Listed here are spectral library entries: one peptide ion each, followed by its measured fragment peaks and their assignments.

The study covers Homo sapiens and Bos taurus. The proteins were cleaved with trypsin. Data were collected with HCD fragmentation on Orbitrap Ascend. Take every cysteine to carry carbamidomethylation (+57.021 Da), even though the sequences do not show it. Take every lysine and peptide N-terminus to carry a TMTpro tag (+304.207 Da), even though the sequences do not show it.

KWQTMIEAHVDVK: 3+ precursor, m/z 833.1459
173.148=71
209.098=46
230.168=334
305.214=136 <whole tag>
418.293=80
451.312=298 <y_1+>
550.380=152 <y_2+>
576.855=82 <b_4++>
593.387=51
628.361=55
642.370=145 <b_5++>
650.706=57
665.413=373 <y_3+>
666.407=73
679.381=90
688.731=156
689.638=81
698.918=148 <b_6++>
699.404=88
760.469=56
763.438=233 <b_7++>
763.921=133
764.452=268
798.953=233 <b_8++>
799.441=237
827.133=63 <prec-H2O+++>
853.459=66
867.475=155 <b_9++>
901.532=135 <y_5+>
917.015=114 <b_10++>
917.998=70
954.570=79 <y_6-H2O+>
974.531=152 <b_11++>
975.501=93
1032.076=92
1059.591=135
1135.108=111
1135.635=70
1163.614=80
1171.617=861
1172.145=999
1172.669=649
1173.186=153
1268.669=70
1370.776=57
1509.913=76
1510.880=138
Match confidence: confident, 99%

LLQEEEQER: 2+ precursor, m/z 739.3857
158.092=16 <y_1-NH3+>
173.150=11
175.118=109 <y_1+>
230.168=64
240.095=12
241.080=16
248.185=12
258.107=14
272.169=60
287.133=12 <y_2-NH3+>
305.214=42 <whole tag>
323.224=16
352.099=11
388.289=16
390.303=26 <a_1+>
415.190=14 <y_3-NH3+>
418.295=79 <b_1+>
432.215=43 <y_3+>
451.317=12
491.924=11
531.381=51 <b_2+>
548.372=11
561.256=48 <y_4+>
616.347=12
659.429=26 <b_3+>
690.298=42 <y_5+>
691.332=13
711.388=16
717.409=16
718.369=14
730.391=35 <prec-H2O++>
730.876=50 <prec-NH3++>
731.364=12
777.339=14
788.470=39 <b_4+>
819.344=23 <y_6+>
900.425=12
917.508=46 <b_5+>
947.399=35 <y_7+>
948.385=12
1030.539=27
1046.561=43 <b_6+>
1047.539=19
1060.487=88 <y_8+>
1061.465=33
1128.647=14
1148.563=15
1173.565=28
1205.605=26
1230.597=21
1248.578=51
1249.616=21
1303.672=38 <b_8+>
1304.625=32
1305.637=96
1306.614=27
1321.715=78
1322.660=999
1351.651=69
Match confidence: confident, 99%

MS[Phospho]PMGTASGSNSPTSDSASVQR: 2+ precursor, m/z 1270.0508
135.674=56
135.730=19
141.117=19
175.118=41 <y_1+>
215.208=14
230.168=33
248.192=11
286.149=13 <y_2-NH3+>
303.176=15 <y_2+>
305.212=32 <whole tag>
408.256=31 <a_1+>
436.250=52 <b_1+>
489.274=19 <y_4+>
504.271=11
505.272=237 <b_2-H3PO4+>
523.282=27
560.310=18 <y_5+>
602.324=15 <b_3-H3PO4+>
603.247=14 <b_2+>
647.342=232 <y_6+>
733.364=29 <b_4-H3PO4+>
762.366=18 <y_7+>
790.379=15 <b_5-H3PO4+>
831.335=16 <b_4+>
849.399=19 <y_8+>
873.421=15
891.429=16 <b_6-H3PO4+>
962.465=22 <b_7-H3PO4+>
971.394=15 <b_6-H2O+>
1042.435=13 <b_7-H2O+>
1047.496=72 <y_10+>
1049.502=14 <b_8-H3PO4+>
1052.420=12 <y_21++>
1060.447=13 <b_7+>
1134.525=32 <y_11+>
1197.541=12
1199.051=27
1203.050=25
1212.053=163
1214.518=16
1221.061=999 <prec-H3PO4++>
1230.068=121
1231.531=15 <y_12-NH3+>
1237.198=43
1237.529=68
1248.570=32 <y_12+>
1261.042=120 <prec-H2O++>
1307.590=16 <b_11-H3PO4+>
1335.600=22 <y_13+>
1392.629=45 <y_14+>
1394.625=20 <b_12-H3PO4+>
1479.652=58 <y_15+>
1532.683=14 <y_16-H2O+>
1537.642=11
1550.690=54 <y_16+>
1651.729=36 <y_17+>
1690.740=14 <y_18-H2O+>
1708.758=84 <y_18+>
1777.732=17 <b_15+>
1794.769=33 <b_16-H3PO4+>
1839.790=11 <y_19+>
1918.843=35 <y_20-H2O+>
1936.848=202 <y_20+>
1988.831=11
Match confidence: confident, 99%

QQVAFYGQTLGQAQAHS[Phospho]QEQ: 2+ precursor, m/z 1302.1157
139.291=48
175.117=34
209.102=48
230.168=47
305.212=61 <whole tag>
373.215=28
405.276=28 <a_1+>
433.269=155 <b_1+>
533.330=54 <a_2+>
561.327=197 <b_2+>
583.349=53
610.253=139 <y_5-H3PO4+>
632.398=39 <a_3+>
659.382=32
660.393=193 <b_3+>
681.287=47 <y_6-H3PO4+>
708.228=61 <y_5+>
731.429=215 <b_4+>
749.419=52
779.262=34 <y_6+>
878.495=144 <b_5+>
880.381=37 <y_8-H3PO4+>
1017.523=66
1041.558=94 <b_6+>
1042.561=104 <b_6+ isotope>
1052.030=70
1066.463=51
1098.581=33 <b_7+>
1117.518=40
1134.643=43
1143.647=39
1155.655=124
1163.440=39 <y_10+>
1164.658=162
1178.542=30 <y_11-H3PO4+>
1180.581=75
1195.634=38
1204.644=337
1213.647=164
1226.637=64 <b_8+>
1229.568=51
1244.616=173
1253.121=69 <prec-H3PO4++>
1253.619=999
1261.564=33
1262.621=159
1278.133=79
1278.388=41
1293.596=60 <prec-NH3++>
1327.682=54 <b_9+>
1328.688=55 <b_9+ isotope>
1423.753=31 <b_10-NH3+>
1440.768=32 <b_10+>
1441.763=66
1464.675=43 <y_14-H3PO4+>
1625.845=35 <b_12+>
1626.844=71
1652.488=33
1697.879=49
1726.701=45
1775.803=30
1825.938=71
1846.830=39
1896.981=60
Match confidence: probable, 90%

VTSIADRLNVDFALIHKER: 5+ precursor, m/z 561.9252
175.116=147 <y_1+>
188.646=79
230.167=91
278.180=345
278.678=100
287.678=73
305.214=184 <whole tag>
323.225=159
351.710=282
376.274=78
404.280=375 <b_1+>
411.247=87
417.242=109
418.294=199
425.247=229
437.259=272 <y_4++>
439.932=74 <y_8+++>
440.268=103 <y_8+++ isotope>
487.308=156 <b_2-H2O+>
489.329=106
493.804=418 <y_5++>
498.763=364
505.323=202 <b_2+>
546.062=215
546.313=333
548.321=97
550.343=512 <y_6++>
555.345=381
570.308=91
574.350=288 <b_3-H2O+>
575.345=83
576.837=120
577.331=89
585.862=478 <y_7++>
592.357=577 <b_3+>
625.359=913
637.865=429 <b_9++>
659.397=487 <y_8++>
659.887=252
677.387=162 <y_14+++>
687.407=103 <b_10++>
695.385=90
698.891=143
699.383=109
701.061=999 <y_15+++>
702.411=93
716.902=270 <y_9++>
717.916=74
718.415=75
738.753=204 <y_16+++>
744.913=606 <b_11++>
745.901=203
767.754=149 <y_17+++>
768.098=275
772.407=98
784.389=160
818.454=189 <b_12++>
853.967=207 <b_13++>
854.957=79
944.556=72
973.532=108
1094.575=126
1095.600=75
1162.687=75
Match confidence: confident, 99%